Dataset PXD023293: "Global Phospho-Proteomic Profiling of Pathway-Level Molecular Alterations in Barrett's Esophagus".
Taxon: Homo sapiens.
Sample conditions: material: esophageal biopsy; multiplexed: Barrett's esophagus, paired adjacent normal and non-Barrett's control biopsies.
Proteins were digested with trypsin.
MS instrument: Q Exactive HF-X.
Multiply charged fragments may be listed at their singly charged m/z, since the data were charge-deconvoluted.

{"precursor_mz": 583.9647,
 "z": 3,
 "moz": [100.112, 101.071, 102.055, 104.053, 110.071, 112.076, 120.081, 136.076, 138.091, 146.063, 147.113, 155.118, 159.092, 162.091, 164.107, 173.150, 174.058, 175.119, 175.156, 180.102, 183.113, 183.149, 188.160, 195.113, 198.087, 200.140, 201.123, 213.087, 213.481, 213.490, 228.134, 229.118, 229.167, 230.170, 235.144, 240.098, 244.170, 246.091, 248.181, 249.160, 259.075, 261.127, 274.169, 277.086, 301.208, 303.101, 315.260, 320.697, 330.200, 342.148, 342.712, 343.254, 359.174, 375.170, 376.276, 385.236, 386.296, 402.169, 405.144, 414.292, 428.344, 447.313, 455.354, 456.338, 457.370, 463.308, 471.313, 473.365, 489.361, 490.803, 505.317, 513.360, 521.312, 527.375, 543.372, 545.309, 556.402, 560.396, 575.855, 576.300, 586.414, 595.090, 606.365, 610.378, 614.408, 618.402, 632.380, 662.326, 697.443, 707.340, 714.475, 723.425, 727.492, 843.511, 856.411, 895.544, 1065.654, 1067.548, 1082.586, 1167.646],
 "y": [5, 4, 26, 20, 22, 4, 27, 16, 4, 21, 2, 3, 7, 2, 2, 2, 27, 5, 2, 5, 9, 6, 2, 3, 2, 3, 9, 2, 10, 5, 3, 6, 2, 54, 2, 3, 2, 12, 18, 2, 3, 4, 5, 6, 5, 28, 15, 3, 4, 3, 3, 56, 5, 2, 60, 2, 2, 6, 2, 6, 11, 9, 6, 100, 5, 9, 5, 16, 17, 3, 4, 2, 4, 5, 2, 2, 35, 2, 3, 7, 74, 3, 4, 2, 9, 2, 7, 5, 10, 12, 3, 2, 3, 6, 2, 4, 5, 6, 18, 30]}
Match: [Acetyl]-MEVM[Oxidation]NLMEQPIK[TMT6plex]
Reliability: tentative, 55%
Runners-up: [Acetyl]-MEVMNLM[Oxidation]EQPIK[TMT6plex], tentative, 40%
Source protein: Junction plakoglobin (JUP, P14923); Residues: 1-12
What each peak is for the first candidate: Q immonium (101.071), E immonium (102.055), M immonium (104.053), a1 (146.063), b1 (174.058), cleaved tag (230.170), b2 (303.101), internal-NLM (359.174), internal-M[Oxidation]NL (375.170), y1 (376.276), b3 (402.169), y2 (489.361), y3 (586.414), y4-NH3 (697.443), y4 (714.475), y5 (843.511)